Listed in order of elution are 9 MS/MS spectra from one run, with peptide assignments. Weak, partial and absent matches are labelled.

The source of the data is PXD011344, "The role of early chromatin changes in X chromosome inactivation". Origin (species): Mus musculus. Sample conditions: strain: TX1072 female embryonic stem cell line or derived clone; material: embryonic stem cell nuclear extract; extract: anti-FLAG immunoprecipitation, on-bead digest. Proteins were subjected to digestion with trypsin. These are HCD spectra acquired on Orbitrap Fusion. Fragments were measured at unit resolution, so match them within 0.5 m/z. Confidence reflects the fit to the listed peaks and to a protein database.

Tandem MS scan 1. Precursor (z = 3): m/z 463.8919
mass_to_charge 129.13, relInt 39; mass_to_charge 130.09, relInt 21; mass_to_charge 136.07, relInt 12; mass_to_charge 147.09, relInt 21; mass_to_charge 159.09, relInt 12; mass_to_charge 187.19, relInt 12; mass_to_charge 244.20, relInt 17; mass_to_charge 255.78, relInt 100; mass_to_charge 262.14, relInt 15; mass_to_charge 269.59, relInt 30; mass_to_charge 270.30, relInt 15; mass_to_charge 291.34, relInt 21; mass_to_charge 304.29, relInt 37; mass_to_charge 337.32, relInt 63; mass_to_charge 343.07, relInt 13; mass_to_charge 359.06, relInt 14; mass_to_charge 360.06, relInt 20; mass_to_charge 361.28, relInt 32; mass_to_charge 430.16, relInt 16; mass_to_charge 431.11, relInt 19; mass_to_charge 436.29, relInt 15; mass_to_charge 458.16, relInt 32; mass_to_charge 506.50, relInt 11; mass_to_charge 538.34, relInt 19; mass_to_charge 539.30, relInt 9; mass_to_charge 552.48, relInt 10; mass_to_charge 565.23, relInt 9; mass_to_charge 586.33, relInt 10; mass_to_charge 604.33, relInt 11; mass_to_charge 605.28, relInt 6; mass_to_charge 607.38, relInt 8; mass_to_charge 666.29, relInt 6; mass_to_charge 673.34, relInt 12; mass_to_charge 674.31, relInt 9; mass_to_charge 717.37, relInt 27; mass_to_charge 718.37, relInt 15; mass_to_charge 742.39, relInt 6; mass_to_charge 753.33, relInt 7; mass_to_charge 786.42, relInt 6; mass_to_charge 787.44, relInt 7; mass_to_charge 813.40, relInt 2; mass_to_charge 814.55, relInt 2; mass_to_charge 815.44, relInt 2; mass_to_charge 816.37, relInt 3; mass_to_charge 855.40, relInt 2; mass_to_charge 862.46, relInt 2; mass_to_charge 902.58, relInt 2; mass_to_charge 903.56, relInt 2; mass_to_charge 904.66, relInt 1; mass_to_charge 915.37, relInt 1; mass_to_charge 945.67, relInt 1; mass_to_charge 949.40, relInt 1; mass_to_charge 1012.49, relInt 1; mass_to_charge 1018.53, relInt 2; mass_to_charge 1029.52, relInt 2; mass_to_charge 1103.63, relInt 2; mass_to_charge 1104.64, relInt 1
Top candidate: MRIHC(diox)LENVDK 0.90
Molecular formula: C56H96N18O19S2
Residues whose order the peaks leave open: M1-H4
Fragment ions:
- 337.32: b5^2+
- 129.13: y1-H2O
- 361.28: y3
- 269.59: b4^2+
- 717.37: y6
- 147.09: y1
- 538.34: b4
- 244.20: y2-H2O
- 718.37: y6 13C
- 262.14: y2
- 359.06: y6^2+
- 673.34: b5
- 604.33: y5
- 586.33: y5-H2O
- 565.23: b9^2+
- 786.42: b6
- 1029.52: b8
- 915.37: b7

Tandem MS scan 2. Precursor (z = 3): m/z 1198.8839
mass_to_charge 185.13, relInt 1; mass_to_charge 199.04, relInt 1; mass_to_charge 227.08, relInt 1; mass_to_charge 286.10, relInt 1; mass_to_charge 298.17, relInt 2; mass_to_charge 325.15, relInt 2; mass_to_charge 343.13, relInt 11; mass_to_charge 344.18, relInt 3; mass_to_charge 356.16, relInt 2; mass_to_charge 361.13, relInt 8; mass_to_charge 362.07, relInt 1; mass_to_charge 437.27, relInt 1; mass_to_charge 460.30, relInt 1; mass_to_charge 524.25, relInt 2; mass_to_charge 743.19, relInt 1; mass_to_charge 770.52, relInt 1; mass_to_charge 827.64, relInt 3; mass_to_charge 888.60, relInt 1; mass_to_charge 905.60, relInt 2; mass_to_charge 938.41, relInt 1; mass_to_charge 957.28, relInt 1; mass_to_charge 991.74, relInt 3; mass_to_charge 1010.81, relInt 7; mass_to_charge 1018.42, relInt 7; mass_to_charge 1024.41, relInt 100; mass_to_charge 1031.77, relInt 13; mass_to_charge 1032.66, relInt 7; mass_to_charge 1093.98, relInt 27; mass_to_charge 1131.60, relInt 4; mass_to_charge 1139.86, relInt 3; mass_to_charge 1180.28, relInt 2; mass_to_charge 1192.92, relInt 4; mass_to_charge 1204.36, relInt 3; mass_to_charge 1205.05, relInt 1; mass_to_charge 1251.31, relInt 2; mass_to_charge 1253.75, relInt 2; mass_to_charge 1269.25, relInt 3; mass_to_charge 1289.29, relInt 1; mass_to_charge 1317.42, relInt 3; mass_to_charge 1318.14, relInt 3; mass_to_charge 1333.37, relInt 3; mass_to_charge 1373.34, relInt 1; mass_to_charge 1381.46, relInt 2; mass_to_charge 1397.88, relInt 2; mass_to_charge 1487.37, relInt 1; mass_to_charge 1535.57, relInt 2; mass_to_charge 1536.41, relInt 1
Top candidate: TTIPEEEEEEEEEPIGVAVEEERFHQ(deam)QGAPR 0.35; TTIPEEEEEEEEEPIGVAVEEERFHQQ(deam)GAPR 0.35
Fragment ions (best match):
- 1093.98: y28^3+
- 343.13: y3
- 1018.42: y26^3+
- 1192.92: precursor-H2O^3+
- 1139.86: y20^2+
- 1269.25: y22^2+

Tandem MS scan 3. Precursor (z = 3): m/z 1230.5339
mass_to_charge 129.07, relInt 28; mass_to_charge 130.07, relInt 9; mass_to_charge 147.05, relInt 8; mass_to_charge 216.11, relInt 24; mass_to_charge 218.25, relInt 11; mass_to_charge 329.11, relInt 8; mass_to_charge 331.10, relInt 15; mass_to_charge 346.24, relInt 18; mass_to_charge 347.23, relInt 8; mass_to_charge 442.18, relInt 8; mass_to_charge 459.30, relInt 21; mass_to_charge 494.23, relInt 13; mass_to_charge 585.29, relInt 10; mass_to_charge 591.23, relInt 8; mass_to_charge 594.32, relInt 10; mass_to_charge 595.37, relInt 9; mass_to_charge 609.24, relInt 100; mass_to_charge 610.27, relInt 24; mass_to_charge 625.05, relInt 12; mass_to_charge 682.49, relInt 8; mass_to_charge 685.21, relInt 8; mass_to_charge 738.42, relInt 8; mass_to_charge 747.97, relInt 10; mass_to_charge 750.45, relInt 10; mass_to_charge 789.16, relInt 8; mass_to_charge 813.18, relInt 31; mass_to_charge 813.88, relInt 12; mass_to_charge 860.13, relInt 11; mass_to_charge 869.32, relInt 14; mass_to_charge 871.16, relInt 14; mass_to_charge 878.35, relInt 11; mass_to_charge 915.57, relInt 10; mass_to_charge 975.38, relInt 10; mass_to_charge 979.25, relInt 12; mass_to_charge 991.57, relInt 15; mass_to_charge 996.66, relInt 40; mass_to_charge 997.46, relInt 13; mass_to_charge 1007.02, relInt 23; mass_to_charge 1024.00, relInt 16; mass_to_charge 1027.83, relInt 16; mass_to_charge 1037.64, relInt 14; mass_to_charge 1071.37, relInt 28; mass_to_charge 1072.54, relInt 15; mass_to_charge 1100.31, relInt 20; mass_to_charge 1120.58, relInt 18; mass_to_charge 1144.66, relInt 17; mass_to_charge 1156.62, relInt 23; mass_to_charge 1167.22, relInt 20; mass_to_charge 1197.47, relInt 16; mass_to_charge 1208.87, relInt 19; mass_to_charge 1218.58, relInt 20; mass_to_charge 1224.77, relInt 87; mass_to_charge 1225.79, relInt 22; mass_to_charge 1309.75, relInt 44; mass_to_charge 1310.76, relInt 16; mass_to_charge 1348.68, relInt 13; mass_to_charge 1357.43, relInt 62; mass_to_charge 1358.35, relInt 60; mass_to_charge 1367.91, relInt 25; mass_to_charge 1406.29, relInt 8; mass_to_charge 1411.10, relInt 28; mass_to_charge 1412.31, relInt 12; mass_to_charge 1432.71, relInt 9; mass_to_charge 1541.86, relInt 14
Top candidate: SKDYDPYSDGETCSQGSEDNFDKELQQYIQAK isolated at M+1 0.75; SKDYDPYSDGETCSQGSEDN(deam)FDKELQQYIQAK 0.05; SKDYDPYSDGETCSQ(deam)GSEDNFDKELQQYIQAK 0.05
Protein match: Zinc finger CCCH domain-containing protein 8 (Zc3h8, Q9JJ48)
Position in protein: 78-109
Fragment ions (best match):
- 609.24: b5
- 1309.75: y23^2+
- 813.18: y13^2+
- 129.07: y1-H2O
- 1411.10: y25^2+
- 1071.37: b9
- 216.11: b2
- 610.27: b5 13C
- 1007.02: y17^2+
- 459.30: y4
- 346.24: y3
- 1120.58: y9
- 1024.00: b19-H2O^2+
- 1072.54: b9 13C
- 331.10: b3
- 991.57: y8
- 869.32: b7
- 494.23: b4
- 625.05: y10^2+
- 218.25: y2
- 878.35: y7
- 975.38: b18^2+
- 750.45: y6
- 1406.29: b25^2+
- 682.49: y11^2+
- 591.23: b5-H2O
- 147.05: y1
- 442.18: y4-NH3

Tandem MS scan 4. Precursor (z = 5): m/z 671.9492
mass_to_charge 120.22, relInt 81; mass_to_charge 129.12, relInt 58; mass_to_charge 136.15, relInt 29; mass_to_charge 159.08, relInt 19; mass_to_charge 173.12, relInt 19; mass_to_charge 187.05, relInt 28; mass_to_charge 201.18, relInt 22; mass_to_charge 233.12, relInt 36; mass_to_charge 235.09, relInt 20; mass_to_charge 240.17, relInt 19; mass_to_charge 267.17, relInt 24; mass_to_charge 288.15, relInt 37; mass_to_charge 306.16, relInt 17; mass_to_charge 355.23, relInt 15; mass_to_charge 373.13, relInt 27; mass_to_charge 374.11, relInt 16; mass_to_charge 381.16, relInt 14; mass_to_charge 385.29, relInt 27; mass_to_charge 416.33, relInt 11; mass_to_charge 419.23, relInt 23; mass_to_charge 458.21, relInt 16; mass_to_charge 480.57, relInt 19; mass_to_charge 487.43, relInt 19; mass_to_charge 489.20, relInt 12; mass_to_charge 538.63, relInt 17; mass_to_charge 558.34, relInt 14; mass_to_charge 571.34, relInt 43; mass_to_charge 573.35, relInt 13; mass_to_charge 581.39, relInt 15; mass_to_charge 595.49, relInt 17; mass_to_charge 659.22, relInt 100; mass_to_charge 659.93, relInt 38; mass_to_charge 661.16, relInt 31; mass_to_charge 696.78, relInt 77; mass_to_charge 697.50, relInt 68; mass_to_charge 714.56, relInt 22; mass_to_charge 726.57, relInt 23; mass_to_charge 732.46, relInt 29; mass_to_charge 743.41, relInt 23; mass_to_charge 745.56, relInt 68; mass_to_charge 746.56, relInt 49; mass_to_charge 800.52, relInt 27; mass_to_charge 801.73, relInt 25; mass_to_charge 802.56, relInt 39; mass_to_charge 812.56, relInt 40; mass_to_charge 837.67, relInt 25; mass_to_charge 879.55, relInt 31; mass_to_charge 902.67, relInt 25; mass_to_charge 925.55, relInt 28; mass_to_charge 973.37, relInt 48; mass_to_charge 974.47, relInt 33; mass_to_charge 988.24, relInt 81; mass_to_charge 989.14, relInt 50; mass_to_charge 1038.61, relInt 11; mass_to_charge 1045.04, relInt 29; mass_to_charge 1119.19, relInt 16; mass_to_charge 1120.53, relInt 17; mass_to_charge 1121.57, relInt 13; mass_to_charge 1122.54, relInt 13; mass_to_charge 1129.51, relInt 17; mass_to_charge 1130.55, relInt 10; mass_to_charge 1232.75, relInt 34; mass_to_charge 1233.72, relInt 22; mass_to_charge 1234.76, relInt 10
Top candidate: VMKGVDDLDFFIGDEAIEKPTYATKWPIR isolated at M+1 0.90
Molecular formula: C155H236N36O45S
Protein match: Actin-related protein 3 (Actr3, Q99JY9)
Position in protein: 51-79
Residues whose order the peaks leave open: V1-G4, V5-D7, L8-D9, G13-E15, A16-K19, P20-A23, T24-K25, I28-R29
Fragment ions:
- 659.22: y17^3+
- 120.22: immonium F
- 988.24: y17^2+
- 696.78: y18^3+
- 745.56: b7 or y12^2+
- 973.37: b9
- 571.34: y4
- 288.15: y2
- 1232.75: y10
- 974.47: b9 13C
- 136.15: immonium Y
- 1045.04: y18^2+
- 385.29: y3
- 373.13: b7^2+
- 800.52: y6
- 837.67: y14^2+
- 1233.72: y10 13C
- 159.08: immonium W
- 1120.53: b10
- 1121.57: b10 13C
- 416.33: b4

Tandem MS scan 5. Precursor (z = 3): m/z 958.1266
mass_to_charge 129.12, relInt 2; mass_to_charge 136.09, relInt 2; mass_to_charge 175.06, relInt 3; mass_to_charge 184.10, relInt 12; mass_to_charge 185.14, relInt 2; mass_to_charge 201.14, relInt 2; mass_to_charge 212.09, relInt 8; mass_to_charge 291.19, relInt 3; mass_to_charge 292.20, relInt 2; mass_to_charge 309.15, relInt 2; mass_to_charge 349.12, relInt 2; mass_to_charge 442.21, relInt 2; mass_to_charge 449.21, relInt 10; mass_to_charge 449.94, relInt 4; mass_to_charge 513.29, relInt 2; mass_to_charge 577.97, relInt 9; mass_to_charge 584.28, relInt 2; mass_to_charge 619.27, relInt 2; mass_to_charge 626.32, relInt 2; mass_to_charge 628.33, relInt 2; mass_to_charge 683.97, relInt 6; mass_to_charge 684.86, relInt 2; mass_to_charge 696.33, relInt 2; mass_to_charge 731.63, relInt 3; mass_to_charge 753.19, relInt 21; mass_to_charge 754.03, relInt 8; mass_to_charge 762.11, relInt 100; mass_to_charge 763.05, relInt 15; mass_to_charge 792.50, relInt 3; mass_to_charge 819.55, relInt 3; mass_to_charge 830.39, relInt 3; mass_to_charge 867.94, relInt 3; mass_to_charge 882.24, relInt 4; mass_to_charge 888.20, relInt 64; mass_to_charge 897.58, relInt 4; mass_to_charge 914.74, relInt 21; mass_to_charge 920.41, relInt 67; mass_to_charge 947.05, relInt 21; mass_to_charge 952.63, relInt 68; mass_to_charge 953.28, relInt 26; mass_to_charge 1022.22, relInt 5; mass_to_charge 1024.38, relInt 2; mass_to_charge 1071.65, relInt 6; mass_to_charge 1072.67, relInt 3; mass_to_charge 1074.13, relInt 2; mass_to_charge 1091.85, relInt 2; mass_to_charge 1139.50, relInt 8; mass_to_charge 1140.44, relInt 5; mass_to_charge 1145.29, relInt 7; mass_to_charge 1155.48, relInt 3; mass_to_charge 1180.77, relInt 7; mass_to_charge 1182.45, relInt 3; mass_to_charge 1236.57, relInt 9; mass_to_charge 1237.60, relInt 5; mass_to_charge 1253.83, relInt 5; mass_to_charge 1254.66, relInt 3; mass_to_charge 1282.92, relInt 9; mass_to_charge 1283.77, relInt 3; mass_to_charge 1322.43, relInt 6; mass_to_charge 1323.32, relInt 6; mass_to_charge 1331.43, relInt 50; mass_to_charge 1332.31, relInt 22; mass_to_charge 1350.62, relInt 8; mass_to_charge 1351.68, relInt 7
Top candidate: NPPGFAFVEFEDPRDAADAVRELD(-h2o)GR 0.70; NPPGFAFVEFEDPRDAADAVRE(-h2o)LDGR 0.15
Protein match: Serine/arginine-rich splicing factor 3 (Srsf3, P84104)
Position in protein: 44-69
Fragment ions (best match):
- 762.11: y14^2+
- 920.41: y25^3+
- 888.20: y24^3+
- 1331.43: y24^2+
- 753.19: y14-H2O^2+ or y14-NH3^2+
- 184.10: a2
- 449.21: y8^2+
- 1282.92: y23^2+
- 577.97: y11^2+
- 1350.62: b12
- 212.09: b2
- 1180.77: y21^2+
- 1145.29: y20^2+
- 1351.68: b12 13C
- 1071.65: y19^2+
- 1022.22: y18^2+
- 897.58: y8
- 819.55: y15^2+
- 830.39: b8
- 291.19: b3-H2O
- 175.06: y1
- 513.29: b5
- 309.15: b3
- 442.21: y4
- 584.28: b6

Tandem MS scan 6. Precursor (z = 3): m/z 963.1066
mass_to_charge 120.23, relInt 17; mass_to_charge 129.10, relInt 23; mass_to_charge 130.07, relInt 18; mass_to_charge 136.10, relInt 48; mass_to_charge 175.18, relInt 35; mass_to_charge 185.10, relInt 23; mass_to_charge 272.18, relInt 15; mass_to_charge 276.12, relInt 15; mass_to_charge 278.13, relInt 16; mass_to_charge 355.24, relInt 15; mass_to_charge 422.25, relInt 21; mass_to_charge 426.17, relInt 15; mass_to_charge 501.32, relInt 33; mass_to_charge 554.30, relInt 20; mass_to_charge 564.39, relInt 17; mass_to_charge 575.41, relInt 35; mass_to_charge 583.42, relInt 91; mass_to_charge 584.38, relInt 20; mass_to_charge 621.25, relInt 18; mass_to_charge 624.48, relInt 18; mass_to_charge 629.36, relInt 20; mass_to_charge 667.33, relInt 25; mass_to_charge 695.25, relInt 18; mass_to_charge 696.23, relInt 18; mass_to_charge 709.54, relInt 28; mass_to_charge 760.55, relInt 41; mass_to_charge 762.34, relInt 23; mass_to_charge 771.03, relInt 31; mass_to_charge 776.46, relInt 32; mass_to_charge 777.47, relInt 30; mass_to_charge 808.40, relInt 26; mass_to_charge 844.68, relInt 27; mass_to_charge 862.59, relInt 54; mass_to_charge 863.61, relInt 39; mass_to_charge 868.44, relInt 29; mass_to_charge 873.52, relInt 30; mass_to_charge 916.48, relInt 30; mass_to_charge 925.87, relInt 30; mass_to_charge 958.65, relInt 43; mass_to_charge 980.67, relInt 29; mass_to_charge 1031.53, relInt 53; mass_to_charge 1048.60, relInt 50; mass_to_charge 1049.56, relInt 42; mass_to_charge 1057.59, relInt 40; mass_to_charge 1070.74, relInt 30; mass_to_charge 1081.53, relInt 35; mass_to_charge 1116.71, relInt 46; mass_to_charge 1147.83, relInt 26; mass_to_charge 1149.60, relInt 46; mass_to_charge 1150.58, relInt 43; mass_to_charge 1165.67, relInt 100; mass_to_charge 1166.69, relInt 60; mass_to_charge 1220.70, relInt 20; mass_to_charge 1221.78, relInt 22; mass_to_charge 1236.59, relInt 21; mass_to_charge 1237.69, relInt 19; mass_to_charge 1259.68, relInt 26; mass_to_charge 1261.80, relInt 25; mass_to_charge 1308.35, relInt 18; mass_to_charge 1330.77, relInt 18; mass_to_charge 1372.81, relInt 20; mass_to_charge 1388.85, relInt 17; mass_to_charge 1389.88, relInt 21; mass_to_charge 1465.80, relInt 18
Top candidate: IGSGFLSGGGGPSSSGGSGSGGSSGSASGGSGGGRR isolated at M+1 0.60
Fragment ions:
- 1149.60: b30^2+
- 175.18: y1
- 575.41: b6
- 776.46: b9
- 1221.78: b32^2+
- 1236.59: y15
- 629.36: y7-NH3
- 1220.70: a15
- 1237.69: y15 13C
- 120.23: immonium F

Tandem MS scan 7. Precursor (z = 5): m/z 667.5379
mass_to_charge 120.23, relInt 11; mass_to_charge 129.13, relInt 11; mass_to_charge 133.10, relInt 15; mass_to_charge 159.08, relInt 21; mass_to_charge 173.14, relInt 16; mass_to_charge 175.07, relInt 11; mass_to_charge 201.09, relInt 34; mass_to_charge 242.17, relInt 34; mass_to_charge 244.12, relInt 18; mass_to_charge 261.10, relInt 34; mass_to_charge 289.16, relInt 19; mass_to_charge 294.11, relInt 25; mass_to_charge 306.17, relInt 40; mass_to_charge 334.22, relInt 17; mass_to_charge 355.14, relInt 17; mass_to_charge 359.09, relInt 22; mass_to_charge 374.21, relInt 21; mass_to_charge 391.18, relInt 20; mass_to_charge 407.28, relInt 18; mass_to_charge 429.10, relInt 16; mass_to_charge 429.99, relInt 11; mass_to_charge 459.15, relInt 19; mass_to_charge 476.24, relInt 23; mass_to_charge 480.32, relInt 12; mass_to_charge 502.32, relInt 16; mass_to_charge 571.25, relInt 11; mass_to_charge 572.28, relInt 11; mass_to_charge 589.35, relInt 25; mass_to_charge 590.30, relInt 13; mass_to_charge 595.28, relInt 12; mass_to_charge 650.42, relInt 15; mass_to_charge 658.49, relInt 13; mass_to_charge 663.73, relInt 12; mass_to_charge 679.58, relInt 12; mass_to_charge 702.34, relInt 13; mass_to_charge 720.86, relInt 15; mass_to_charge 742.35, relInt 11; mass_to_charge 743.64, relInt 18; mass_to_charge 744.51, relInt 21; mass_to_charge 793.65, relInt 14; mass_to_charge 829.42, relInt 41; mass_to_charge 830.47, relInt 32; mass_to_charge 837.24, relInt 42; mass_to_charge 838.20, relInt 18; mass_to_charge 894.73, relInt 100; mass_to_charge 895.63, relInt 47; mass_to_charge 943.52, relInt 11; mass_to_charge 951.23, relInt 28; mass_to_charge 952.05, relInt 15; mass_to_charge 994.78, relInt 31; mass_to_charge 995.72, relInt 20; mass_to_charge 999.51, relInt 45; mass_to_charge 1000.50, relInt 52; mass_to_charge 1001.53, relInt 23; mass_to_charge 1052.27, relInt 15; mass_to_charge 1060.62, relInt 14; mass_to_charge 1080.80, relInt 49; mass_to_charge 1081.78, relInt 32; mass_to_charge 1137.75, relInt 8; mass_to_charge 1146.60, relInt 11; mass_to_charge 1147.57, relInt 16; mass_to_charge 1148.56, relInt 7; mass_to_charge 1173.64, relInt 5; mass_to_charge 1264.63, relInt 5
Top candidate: QEAFLLNEDLGDSLDSVEALLKKHEDFEK isolated at M+1 0.98
Molecular formula: C147H230N36O52
Protein match: Spectrin alpha chain, non-erythrocytic 1 (Sptan1, P16546)
Position in protein: 486-514
Residues whose order the peaks leave open: Q1-F4, N7-L10, V17-E18, A19-H24, E25-K29
Fragment ions:
- 894.73: y15^2+
- 1080.80: y19^2+ or b20^2+
- 837.24: y14^2+
- 994.78: y17^2+
- 951.23: y16^2+
- 589.35: b5
- 476.24: b4
- 459.15: b4-NH3
- 334.22: y5^2+
- 1052.27: y18^2+
- 720.86: y19^3+
- 1060.62: y8 or b9
- 793.65: y13^2+
- 702.34: b6
- 590.30: b5 13C
- 679.58: y11^2+
- 571.25: b5-H2O
- 120.23: immonium F
- 129.13: y1-H2O

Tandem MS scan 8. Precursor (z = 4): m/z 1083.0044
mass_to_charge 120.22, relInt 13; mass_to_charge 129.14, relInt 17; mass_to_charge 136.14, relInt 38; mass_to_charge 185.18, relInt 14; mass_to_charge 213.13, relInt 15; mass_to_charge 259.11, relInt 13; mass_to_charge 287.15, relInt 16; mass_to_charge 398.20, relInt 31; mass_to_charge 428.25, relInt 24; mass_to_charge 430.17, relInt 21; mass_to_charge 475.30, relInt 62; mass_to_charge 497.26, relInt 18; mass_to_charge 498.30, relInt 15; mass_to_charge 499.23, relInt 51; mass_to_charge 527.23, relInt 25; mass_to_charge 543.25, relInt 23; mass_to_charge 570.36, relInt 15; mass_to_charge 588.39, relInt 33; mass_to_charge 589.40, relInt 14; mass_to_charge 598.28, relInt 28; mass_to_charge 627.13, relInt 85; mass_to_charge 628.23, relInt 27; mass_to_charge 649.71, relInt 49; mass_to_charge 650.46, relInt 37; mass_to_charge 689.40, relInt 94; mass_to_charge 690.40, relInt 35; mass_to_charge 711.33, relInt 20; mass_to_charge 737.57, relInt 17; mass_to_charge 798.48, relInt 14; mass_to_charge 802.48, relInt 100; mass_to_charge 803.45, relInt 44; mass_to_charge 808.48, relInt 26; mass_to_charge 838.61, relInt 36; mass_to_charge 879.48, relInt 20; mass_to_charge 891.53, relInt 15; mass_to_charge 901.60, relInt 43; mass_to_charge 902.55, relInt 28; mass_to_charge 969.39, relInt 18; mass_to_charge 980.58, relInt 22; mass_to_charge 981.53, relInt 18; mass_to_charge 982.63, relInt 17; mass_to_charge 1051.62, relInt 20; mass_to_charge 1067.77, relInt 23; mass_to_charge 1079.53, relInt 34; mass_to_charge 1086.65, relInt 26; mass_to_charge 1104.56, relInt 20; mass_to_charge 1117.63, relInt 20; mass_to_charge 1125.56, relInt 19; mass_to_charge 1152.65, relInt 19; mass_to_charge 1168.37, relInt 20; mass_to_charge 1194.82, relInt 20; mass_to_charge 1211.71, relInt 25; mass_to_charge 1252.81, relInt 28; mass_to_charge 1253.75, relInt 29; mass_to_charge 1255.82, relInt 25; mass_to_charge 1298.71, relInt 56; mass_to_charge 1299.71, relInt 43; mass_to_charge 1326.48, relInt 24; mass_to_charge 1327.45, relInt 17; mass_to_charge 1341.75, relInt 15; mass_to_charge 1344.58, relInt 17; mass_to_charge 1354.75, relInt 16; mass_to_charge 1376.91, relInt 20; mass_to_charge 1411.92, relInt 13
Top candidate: LC(triox)YVALDFEQEM(ox)ATAASSSSLEKSYELPDGQVITIGNER 0.40
Fragment ions:
- 802.48: y7
- 689.40: y6
- 475.30: y4
- 1298.71: y12
- 499.23: a4
- 803.45: y7 13C
- 901.60: y8
- 1299.71: y12 13C
- 136.14: immonium Y
- 690.40: y6 13C
- 588.39: y5
- 598.28: b5
- 902.55: y8 13C
- 808.48: b7-H2O or y22^3+
- 1086.65: y10
- 527.23: b4
- 1211.71: y22^2+
- 1326.48: y25^2+
- 428.25: b3
- 1376.91: y26^2+
- 711.33: b6
- 1168.37: y21^2+
- 287.15: y2-NH3
- 570.36: y5-H2O
- 589.40: y5 13C
- 120.22: immonium F
- 1411.92: y13

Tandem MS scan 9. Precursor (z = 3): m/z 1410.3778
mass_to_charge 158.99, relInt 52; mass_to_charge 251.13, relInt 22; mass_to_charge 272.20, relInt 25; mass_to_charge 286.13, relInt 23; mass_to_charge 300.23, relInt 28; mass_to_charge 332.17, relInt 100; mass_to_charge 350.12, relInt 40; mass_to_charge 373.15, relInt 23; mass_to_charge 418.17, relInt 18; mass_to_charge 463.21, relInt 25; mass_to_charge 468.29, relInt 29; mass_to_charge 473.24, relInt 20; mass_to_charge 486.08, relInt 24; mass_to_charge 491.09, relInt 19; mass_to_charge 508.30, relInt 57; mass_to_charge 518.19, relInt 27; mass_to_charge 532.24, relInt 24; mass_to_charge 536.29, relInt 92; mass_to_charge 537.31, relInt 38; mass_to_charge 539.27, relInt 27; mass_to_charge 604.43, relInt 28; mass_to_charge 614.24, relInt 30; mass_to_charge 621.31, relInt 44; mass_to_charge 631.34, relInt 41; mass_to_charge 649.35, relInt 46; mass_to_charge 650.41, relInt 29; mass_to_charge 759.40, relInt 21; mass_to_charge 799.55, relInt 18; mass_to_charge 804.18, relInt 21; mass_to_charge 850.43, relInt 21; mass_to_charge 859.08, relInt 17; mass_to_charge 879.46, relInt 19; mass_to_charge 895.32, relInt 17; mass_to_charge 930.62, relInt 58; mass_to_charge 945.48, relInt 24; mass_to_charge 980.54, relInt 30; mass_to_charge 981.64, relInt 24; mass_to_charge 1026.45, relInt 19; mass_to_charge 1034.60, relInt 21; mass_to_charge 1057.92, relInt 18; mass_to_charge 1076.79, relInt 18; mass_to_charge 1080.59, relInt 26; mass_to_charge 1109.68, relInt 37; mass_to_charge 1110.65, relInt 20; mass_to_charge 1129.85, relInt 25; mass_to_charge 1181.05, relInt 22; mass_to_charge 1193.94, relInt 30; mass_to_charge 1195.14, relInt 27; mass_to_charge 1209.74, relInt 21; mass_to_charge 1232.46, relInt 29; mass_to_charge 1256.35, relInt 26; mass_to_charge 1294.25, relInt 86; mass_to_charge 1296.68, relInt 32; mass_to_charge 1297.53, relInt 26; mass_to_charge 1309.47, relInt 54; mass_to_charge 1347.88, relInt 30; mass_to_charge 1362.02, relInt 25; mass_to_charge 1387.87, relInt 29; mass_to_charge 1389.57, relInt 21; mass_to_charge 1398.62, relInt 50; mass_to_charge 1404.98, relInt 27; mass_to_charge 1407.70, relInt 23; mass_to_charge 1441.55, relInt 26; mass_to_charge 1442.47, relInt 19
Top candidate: YSVWIGGSILASLSTFQQMWISKQEYDESGPSIVHRK isolated at M+1 0.75; YSVWIGGSILASLSTFQQMWISKQ(deam)EYDESGPSIVHRK 0.05
Fragment ions (best match):
- 332.17: b3-H2O
- 536.29: b4
- 930.62: y16^2+
- 1309.47: b35^3+
- 158.99: immonium W
- 649.35: b5
- 631.34: b5-H2O
- 350.12: b3
- 537.31: b4 13C
- 1109.68: y10
- 1193.94: y32^3+
- 980.54: y9
- 1387.87: y12
- 518.19: b4-H2O
- 539.27: y4
- 1441.55: y24^2+
- 945.48: b9-H2O
- 286.13: y2-NH3
- 251.13: b2
- 850.43: b8
- 1209.74: y20^2+
- 1110.65: y10 13C
- 491.09: y9^2+
- 1076.79: b10